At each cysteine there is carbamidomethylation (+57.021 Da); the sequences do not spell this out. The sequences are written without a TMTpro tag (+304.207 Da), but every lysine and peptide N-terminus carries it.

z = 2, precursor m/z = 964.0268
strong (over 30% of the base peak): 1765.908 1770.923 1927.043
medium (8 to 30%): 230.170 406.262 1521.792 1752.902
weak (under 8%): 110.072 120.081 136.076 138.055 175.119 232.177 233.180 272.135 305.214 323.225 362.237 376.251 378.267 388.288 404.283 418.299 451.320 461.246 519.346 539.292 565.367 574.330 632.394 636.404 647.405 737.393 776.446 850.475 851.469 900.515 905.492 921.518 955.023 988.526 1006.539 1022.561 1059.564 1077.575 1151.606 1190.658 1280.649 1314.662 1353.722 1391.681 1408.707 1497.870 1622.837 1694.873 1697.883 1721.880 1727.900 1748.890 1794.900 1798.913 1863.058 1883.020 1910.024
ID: TLQEETALYLATNR
Est. probability: 99%
Alternative assignments: none
Modified residues: only the fixed ones | Elemental formula: C78[13C]7H140N20[15N]2O28 | Precursor error: +0.4 ppm | Explained intensity: 51% | Bonds covered: 11 of 13 | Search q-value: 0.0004 | Organism: Python bivittatus | Neutral mass: 1926.039 Da
Labelled peaks:
136.08  imm(Y)
175.12  y1
272.14  y2-NH3
305.21  tag ion
378.27  a1
406.26  b1
461.25  y4
519.35  b2
574.33  y5
647.41  b3
737.39  y6
776.45  b4
850.48  y7
905.49  b5
921.52  y8
955.02  parent-H2O^2+
988.53  b6-H2O
1006.54  b6
1022.56  y9
1059.56  b7-H2O
1077.58  b7
1151.61  y10
1190.66  b8
1280.65  y11
1353.72  b9
1391.68  y12-NH3
1408.71  y12
1521.79  y13
1927.04  parent

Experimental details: Biological source: Python bivittatus. Experimental condition: material: heart ventricle tissue; mixed: pooled feeding timepoints (TMT multiplex). The protease here was trypsin. MS used: Q Exactive HF-X. Note that fragments of known charge are reported as if singly charged.